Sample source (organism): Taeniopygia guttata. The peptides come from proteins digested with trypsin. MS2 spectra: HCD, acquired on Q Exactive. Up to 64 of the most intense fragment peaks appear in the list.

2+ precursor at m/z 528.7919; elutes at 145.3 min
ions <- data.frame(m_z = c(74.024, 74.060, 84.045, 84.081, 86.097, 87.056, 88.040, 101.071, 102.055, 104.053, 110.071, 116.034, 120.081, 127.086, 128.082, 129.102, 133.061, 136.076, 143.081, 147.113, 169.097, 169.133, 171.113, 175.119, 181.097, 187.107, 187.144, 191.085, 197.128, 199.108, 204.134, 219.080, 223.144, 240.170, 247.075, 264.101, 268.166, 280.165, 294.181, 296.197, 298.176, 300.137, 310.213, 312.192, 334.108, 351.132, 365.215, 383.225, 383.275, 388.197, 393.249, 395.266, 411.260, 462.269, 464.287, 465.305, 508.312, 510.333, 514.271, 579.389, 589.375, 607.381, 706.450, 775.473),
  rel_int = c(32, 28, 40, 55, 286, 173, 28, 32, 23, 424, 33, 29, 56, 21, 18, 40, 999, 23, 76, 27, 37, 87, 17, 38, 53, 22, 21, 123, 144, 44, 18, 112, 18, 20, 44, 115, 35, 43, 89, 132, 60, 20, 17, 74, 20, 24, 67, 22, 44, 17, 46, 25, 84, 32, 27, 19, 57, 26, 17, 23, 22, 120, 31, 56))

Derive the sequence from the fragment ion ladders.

The precursor ion at m/z 528.7919 carries charge 2+, so its neutral mass is 1055.569 Da.

y ladder as read from the C-terminus, with water plus a proton (19.018) as the base:
y1 133.061: +114.043 = N
y2 264.101: +131.040 = M
y3 351.132: +87.031 = S
Last y -> MH+ (whole peptide): 705.44 = a gap, left open

b series | from N-terminus | start H+ (1.007):
b2 197.128: +196.121 = a gap consistent with P + V
b3 298.176: +101.048 = T
b4 411.260: +113.084 = L/I
b5 508.312: +97.052 = P
b6 607.381: +99.069 = V
b7 706.450: +99.069 = V
From the final b ion to the full peptide (MH+, water subtracted): 332.12 = a gap, left open

These singly charged ions give only part of the sequence: {196.121}TLPVVSMN. L = Leu or Ile.

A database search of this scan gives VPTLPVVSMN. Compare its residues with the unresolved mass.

VP weighs 196.121, for the gap of 196.121.
The peptide's calculated mass is 1055.569 Da.

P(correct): 0.99
Ions assigned:
mz,ion
133.061,y1
264.101,y2
351.132,y3
197.128,b2
298.176,b3
411.260,b4
508.312,b5
607.381,b6
706.450,b7
116.034,y1-17
247.075,y2-17
334.108,y3-17
280.165,b3-18
393.249,b4-18
589.375,b6-18
775.473,b8-18
169.133,a2
579.389,a6
169.097,int(VS-18)
171.113,int(PT-28)
181.097,int(PT-18)
187.107,int(VS)
191.085,int(SM-28)
199.108,int(PT)
219.080,int(SM)
294.181,int(PTL-18)
296.197,int(PVV)
310.213,int(LPV)
312.192,int(PTL)
514.271,int(PVVSM)
74.060,imm(T)
86.097,imm(L/I)
87.056,imm(N)
104.053,imm(M)